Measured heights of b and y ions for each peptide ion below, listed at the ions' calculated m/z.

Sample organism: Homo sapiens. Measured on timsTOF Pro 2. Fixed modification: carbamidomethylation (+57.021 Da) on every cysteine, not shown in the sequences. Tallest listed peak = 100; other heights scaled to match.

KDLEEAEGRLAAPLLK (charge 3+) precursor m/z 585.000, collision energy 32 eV
260.197; 34.5 <y_2>
469.811; 14.9 <y_9++>
470.334; 100.0 <y_4>
514.754; 79.3 <b_9++>
569.851; 62.6 <y_11++>
615.298; 36.2 <b_5>
634.372; 54.0 <y_12++>
642.333; 60.4 <b_12++>
686.336; 28.7 <b_6>
690.859; 75.9 <b_13++>
698.893; 69.5 <y_13++>
747.402; 87.9 <b_14++>
755.435; 93.7 <y_14++>
803.944; 94.8 <b_15++>
812.949; 75.3 <y_15++>
815.378; 35.6 <b_7>
938.615; 16.7 <y_9>
1138.694; 13.2 <y_11>
1283.659; 46.6 <b_12>

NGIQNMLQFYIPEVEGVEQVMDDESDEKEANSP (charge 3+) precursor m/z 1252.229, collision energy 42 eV
645.320; 65.3 <y_6>
889.390; 22.2 <y_8>
899.440; 34.7 <b_8>
1046.509; 15.0 <b_9>
1054.434; 73.0 <y_19++>
1209.572; 16.2 <b_10>
1217.016; 67.7 <y_22++>
1273.558; 60.5 <y_23++>
1322.656; 100.0 <b_11>

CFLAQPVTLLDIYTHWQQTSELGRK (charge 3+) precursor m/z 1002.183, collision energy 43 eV
308.106; 57.6 <b_2>
421.190; 44.5 <b_3>
492.228; 100.0 <b_4>
620.286; 68.6 <b_5>
689.394; 22.4 <y_6>
816.407; 20.0 <b_7>
917.455; 30.2 <b_8>
988.005; 26.5 <y_16++>
1044.025; 35.5 <b_17++>
1144.605; 26.5 <y_19++>
1193.132; 51.0 <y_20++>
1257.161; 41.6 <y_21++>
1258.650; 17.6 <b_11>
1292.680; 63.7 <y_22++>
1349.222; 26.1 <y_23++>

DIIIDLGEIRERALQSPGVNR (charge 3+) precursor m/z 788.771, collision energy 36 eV
229.118; 26.3 <b_2>
342.202; 17.9 <b_3>
388.230; 17.9 <y_3>
613.834; 21.0 <y_11++>
841.458; 1.8 <y_15++>
898.000; 22.5 <y_16++>
1012.056; 100.0 <y_18++>
1068.598; 20.1 <y_19++>

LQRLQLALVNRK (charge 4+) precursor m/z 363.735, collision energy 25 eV
303.214; 35.2 <y_2>
398.251; 100.0 <b_3>
417.257; 31.1 <y_3>
511.335; 30.1 <b_4>
516.325; 97.9 <y_4>
629.409; 45.9 <y_5>
639.394; 53.1 <b_5>
700.446; 34.7 <y_6>
823.515; 39.8 <b_7>

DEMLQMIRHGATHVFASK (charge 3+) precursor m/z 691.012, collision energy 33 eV
376.117; 29.1 <b_3>
395.216; 37.0 <y_7++>
430.735; 50.2 <y_8++>
452.250; 23.5 <y_4>
459.246; 28.4 <y_9++>
489.201; 20.1 <b_4>
551.319; 24.2 <y_5>
605.826; 39.8 <y_11++>
606.287; 34.3 <b_10++>
617.260; 22.1 <b_5>
662.368; 6.9 <y_12++>
688.378; 20.8 <y_6>
692.329; 58.2 <b_12++>
727.888; 100.0 <y_13++>
748.300; 31.5 <b_6>
760.858; 44.3 <b_13++>
789.425; 25.6 <y_7>
791.917; 59.9 <y_14++>
810.393; 31.2 <b_14++>
848.459; 30.8 <y_15++>
860.462; 43.3 <y_8>
913.979; 24.2 <y_16++>
917.484; 26.6 <y_9>
919.445; 36.7 <b_16++>
1054.543; 16.6 <y_10>
1282.603; 18.7 <b_11>
1383.651; 23.9 <b_12>

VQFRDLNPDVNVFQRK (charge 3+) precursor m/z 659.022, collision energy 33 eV
431.272; 51.3 <y_3>
437.233; 88.5 <b_7++>
445.764; 100.0 <y_7++>
485.759; 75.6 <b_8++>
543.272; 84.6 <b_9++>
551.804; 61.5 <y_9++>
578.341; 51.3 <y_4>
592.807; 67.3 <b_10++>
646.331; 32.7 <b_5>
677.409; 88.5 <y_5>
699.362; 52.6 <b_12++>
759.415; 48.1 <b_6>
791.452; 50.6 <y_6>
873.458; 39.7 <b_7>
874.466; 32.7 <y_14++>
890.521; 54.5 <y_7>
970.510; 32.1 <b_8>
1005.548; 55.1 <y_8>
1085.537; 32.1 <b_9>
1184.606; 33.3 <b_10>